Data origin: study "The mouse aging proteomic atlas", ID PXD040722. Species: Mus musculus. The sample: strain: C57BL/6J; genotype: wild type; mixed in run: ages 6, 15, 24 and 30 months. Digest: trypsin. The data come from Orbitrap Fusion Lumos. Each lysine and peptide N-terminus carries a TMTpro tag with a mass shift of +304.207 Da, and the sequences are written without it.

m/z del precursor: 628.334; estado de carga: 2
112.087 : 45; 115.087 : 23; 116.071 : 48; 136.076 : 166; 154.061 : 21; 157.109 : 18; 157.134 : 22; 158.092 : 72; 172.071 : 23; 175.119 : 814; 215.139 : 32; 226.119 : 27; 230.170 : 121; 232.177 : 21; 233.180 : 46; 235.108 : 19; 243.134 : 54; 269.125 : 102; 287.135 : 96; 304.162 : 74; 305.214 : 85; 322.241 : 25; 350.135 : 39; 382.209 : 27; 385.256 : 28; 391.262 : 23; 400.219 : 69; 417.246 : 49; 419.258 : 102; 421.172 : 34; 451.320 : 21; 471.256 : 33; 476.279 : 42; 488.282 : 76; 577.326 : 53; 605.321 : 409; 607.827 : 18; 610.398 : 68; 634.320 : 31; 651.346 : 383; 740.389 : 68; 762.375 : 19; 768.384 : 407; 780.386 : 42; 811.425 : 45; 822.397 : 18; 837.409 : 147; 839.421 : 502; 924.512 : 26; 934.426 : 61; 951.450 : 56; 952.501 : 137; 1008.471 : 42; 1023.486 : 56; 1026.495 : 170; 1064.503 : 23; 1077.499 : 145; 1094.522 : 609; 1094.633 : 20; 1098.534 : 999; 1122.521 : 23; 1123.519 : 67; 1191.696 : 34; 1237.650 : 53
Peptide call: NGEYALER [99%]
PTMs: only the fixed ones | Calculated mass: 1254.6529 Da | Matched intensity: 59% | Bonds covered: 7 of 7 | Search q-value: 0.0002 | Neutral mass: 1254.653 Da | Residues the ladder does not order: none
Assigned peaks: 175.119 is y1, 304.162 is y2, 417.246 is y3, 488.282 is y4, 651.346 is y5, 780.386 is y6, 837.409 is y7, 419.258 is b1, 476.279 is b2, 605.321 is b3, 768.384 is b4, 839.421 is b5, 952.501 is b6, 157.109 is y1-18, 158.092 is y1-17, 287.135 is y2-17, 400.219 is y3-17, 471.256 is y4-17, 634.320 is y5-17, 762.375 is y6-18, 822.397 is b5-17, 391.262 is a1, 577.326 is a3, 740.389 is a4, 811.425 is a5, 924.512 is a6, 215.139 is internal LE-28, 235.108 is internal YA, 243.134 is internal LE, 350.135 is internal GEY, 421.172 is internal GEYA, 112.087 is imm. R-17, 136.076 is imm. Y, 305.214 is intact tag